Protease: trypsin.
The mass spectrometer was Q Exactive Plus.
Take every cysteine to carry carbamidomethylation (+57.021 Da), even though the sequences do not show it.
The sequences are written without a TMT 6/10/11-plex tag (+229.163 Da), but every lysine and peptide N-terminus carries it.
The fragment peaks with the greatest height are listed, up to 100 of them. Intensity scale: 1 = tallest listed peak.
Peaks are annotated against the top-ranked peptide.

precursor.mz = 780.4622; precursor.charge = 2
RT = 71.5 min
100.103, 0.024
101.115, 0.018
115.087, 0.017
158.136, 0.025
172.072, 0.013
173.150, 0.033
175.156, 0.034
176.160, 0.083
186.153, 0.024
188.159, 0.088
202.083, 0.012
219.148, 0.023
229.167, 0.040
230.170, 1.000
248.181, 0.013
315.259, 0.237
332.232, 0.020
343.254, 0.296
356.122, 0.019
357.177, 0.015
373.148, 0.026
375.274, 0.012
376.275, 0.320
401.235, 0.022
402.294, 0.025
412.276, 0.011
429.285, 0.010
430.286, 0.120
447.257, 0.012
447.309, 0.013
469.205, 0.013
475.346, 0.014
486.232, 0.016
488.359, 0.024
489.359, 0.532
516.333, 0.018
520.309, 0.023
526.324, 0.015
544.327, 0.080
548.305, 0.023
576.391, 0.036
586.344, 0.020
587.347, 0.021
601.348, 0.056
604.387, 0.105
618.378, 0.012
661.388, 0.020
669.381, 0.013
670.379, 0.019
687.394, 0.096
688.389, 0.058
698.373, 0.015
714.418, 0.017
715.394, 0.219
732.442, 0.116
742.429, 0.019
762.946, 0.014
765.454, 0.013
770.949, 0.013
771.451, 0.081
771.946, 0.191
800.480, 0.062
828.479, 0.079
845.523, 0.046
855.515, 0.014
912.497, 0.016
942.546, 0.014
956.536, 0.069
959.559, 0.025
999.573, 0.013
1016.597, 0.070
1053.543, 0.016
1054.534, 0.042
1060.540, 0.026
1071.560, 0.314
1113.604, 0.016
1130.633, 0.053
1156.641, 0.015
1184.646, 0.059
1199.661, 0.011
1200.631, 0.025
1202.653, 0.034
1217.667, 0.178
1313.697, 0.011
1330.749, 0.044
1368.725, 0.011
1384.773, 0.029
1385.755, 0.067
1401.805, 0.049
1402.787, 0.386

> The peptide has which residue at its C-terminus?
Lysine, i.e. K.

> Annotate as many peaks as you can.
376.275: y1 +K
489.359: y2 +L
604.387: y3 +D
732.442: y4 +Q
845.523: y5 +I
1016.597: y7 +GN
1130.633: y8 +N
1217.667: y9 +S
343.254: b1 +I
430.286: b2 +S
544.327: b3 +N
601.348: b4 +G
715.394: b5 +N
828.479: b6 +I
956.536: b7 +Q
1071.560: b8 +D
1184.646: b9 +L
942.546: y6-NH3
999.573: y7-NH3
1113.604: y8-NH3
1199.661: y9-H2O
1200.631: y9-NH3
412.276: b2-H2O
526.324: b3-H2O
698.373: b5-NH3
1053.543: b8-H2O
1054.534: b8-NH3
315.259: a1
402.294: a2
516.333: a3
687.394: a5
800.480: a6
771.451: prec-H2O++
771.946: prec-NH3++
172.072: internal-NG
202.083: internal-SN
357.177: internal-IQD
373.148: internal-SNGN
230.170: cleaved tag

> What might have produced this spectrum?
ISNGNIQDLK (confident, 99%)

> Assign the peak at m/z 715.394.
What appears at m/z 715.394 is b5, namely the first 5 residues (ISNGN), charge 1+.

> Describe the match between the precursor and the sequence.
The calculated m/z comes out at 780.4615, for an error of +0.9 ppm.